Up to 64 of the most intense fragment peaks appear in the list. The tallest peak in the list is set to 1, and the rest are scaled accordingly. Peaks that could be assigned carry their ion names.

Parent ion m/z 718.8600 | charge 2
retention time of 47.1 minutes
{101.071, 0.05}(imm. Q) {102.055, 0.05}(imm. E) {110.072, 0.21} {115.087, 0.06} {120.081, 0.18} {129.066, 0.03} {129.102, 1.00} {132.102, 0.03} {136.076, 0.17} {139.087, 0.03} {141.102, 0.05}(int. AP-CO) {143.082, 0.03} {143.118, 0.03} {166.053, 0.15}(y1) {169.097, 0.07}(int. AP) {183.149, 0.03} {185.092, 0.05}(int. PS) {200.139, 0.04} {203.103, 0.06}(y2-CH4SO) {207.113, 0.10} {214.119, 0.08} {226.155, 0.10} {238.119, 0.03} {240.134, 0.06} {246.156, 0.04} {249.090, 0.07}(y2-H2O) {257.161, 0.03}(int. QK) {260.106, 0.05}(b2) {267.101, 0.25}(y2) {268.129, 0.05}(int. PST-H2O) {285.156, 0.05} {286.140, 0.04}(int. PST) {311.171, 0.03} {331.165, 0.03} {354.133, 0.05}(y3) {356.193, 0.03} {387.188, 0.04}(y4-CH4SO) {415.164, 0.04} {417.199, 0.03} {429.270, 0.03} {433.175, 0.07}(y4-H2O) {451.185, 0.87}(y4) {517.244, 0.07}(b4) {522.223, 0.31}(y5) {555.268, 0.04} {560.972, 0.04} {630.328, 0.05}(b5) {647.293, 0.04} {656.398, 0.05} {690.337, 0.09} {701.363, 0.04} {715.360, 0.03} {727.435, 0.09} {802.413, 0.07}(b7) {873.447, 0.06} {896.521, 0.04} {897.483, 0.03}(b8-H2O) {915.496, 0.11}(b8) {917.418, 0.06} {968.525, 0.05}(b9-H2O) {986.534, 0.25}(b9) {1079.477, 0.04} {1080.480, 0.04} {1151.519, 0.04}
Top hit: MQKEITALAPSTM(ox)
Conf.: very high, 98%
Lower-ranked matches: none found
Modified residues: oxidation on M13
Elemental formula: C60H105N15O21S2
Theoretical neutral mass: 1435.7051 Da
Precursor mass error: +0.2 ppm
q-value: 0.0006

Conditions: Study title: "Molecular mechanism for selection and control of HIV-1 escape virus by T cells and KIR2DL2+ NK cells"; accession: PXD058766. The study covers Homo sapiens and Human immunodeficiency virus 1. HLA class I-peptide complexes immunoprecipitated with W6/32 from infected cells, acid-eluted, RP-HPLC pre-fractionated into odd/even pools; nanoLC C18 60 min gradient, Q Exactive HF-X DDA, HCD. No enzymatic digestion preceded the measurement of these peptides.